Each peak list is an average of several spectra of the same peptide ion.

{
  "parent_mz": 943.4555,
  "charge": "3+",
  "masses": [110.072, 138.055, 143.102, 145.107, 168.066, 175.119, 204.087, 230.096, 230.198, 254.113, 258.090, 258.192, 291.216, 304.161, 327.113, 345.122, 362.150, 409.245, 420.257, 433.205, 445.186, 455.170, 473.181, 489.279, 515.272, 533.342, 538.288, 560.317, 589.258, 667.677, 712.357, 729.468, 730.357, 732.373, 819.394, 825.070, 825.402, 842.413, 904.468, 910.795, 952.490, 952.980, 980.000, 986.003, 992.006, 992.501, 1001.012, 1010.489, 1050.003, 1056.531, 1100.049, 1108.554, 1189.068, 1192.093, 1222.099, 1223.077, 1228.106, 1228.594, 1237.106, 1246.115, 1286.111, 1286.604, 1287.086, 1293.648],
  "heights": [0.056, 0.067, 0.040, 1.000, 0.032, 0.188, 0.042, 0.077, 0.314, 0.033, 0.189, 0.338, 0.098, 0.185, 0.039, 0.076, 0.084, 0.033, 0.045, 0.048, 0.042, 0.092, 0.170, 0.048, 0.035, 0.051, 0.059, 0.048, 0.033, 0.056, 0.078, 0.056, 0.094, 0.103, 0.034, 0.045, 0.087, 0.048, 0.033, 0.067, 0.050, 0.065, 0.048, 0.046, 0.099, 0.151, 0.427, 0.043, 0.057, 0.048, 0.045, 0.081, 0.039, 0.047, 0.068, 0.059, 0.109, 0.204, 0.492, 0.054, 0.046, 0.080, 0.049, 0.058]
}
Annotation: 175.119 -> y1 +R, 304.161 -> y2 +E, 433.205 -> y3 +E, 1050.003 -> y18++, 1286.111 -> y22++, 258.192 -> b1 +[iTRAQ4plex]-I, 515.272 -> b3 +PC[Carbamidomethyl], 730.357 -> b5 +SQ, 589.258 -> y5-H3PO4, 842.413 -> y7-H3PO4, 732.373 -> y13-H3PO4++, 952.490 -> y17-H3PO4++, 1001.012 -> y18-H3PO4++, 1108.554 -> y20-H3PO4++, 1237.106 -> y22-H3PO4++, 712.357 -> b5-H2O, 230.198 -> a1, 910.795 -> p-H3PO4+++, 230.096 -> internal PC[Carbamidomethyl]-CO, 258.090 -> internal PC[Carbamidomethyl], 327.113 -> internal PC[Carbamidomethyl]S-H2O, 345.122 -> internal PC[Carbamidomethyl]S, 409.245 -> internal PPTI, 473.181 -> internal PC[Carbamidomethyl]SQ, 538.288 -> internal PPTIE, 110.072 -> imm. H, 145.107 -> cleaved tag, 952.980 -> y17-H3PO4++ 13C, 1286.604 -> y22++ 13C, 1287.086 -> y22++ 13C2
Top hit: [iTRAQ4plex]-IPC[Carbamidomethyl]SQPPTIEHGSINLPRSS[Phospho]EER (prob. 0.50) / [iTRAQ4plex]-IPC[Carbamidomethyl]SQPPTIEHGSINLPRS[Phospho]SEER (prob. 0.45)
The peaks do not settle the modification site.

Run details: The sample was taken from Mus musculus. Fragmentation | HCD.